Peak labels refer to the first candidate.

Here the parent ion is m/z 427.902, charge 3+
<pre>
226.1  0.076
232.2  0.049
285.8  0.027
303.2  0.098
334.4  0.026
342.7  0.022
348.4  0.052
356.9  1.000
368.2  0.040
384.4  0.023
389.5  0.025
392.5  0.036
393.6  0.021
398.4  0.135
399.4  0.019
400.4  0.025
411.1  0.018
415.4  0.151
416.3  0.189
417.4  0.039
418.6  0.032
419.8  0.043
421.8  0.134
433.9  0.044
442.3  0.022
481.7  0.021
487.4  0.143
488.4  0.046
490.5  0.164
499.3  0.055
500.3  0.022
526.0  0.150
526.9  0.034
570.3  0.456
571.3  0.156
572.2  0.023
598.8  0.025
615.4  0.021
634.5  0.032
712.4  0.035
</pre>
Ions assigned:
m/z 232.2: y2
m/z 303.2: y3
m/z 416.3: y4
m/z 487.4: y5
m/z 615.4: y6
m/z 712.4: y7
m/z 356.9: y7++
m/z 499.3: b5
m/z 570.3: b6
m/z 285.8: b6++
m/z 334.4: b7++
m/z 398.4: b8++
m/z 433.9: b9++
m/z 490.5: b10++
m/z 526.0: b11++
m/z 421.8: p-H2O+++
m/z 417.4: y4 M+1
m/z 488.4: y5 M+1
m/z 500.3: b5 M+1
m/z 571.3: b6 M+1
Shortlist:
  REAAAAPQAIAGR (prob. 99%)
Formula: C53H92N20O17; Calculated mass: 1280.6949 Da; Share of listed intensity explained: 80%; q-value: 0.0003

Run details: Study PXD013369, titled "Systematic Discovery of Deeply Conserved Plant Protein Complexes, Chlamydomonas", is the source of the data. The sample was obtained from Chlamydomonas reinhardtii. Sample conditions: run type: fraction series; strain: UTEX 2337 (cell wall-less); material: whole cells; extract: nuclear extract (CelLytic PN kit); method: size exclusion fractionation (BioSep-SEC-s4000), Orbitrap Fusion; fraction: 34. Protein cleavage by trypsin. Fragment masses are of low resolution, good to about 0.5 m/z.